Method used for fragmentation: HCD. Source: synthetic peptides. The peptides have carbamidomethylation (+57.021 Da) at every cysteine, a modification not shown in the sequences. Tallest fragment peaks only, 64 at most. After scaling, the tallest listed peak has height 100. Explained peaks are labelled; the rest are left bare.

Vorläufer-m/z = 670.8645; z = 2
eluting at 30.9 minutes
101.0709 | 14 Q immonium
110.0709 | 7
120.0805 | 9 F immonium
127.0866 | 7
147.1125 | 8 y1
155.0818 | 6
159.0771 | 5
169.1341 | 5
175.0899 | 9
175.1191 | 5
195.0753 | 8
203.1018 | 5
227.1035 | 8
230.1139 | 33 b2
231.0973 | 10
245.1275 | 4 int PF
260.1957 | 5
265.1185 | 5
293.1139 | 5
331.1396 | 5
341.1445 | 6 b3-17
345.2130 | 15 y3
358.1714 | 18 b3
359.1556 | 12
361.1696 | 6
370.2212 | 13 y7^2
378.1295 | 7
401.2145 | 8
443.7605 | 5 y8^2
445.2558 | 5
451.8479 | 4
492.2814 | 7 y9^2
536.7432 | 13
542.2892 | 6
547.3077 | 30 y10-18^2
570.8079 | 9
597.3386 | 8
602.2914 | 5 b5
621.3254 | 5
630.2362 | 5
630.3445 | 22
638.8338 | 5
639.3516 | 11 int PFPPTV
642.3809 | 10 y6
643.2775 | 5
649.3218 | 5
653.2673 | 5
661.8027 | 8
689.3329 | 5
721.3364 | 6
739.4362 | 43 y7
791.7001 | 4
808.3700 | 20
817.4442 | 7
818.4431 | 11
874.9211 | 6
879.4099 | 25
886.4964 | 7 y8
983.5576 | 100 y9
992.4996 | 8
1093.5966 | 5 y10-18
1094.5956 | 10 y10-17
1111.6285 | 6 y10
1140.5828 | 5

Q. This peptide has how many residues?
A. 12 residues in total.

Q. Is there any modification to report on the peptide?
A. Modifications to report: none.

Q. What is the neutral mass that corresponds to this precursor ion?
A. A neutral mass of 1339.714 Da follows from (m/z − 1.00728) × 2.

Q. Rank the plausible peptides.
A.
1) TQQPFPPTVPTK | near certain, 99%

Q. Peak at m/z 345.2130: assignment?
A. Ion: y3. m/z: 345.2130. Corresponds to the last 3 residues (PTK), charge 1+.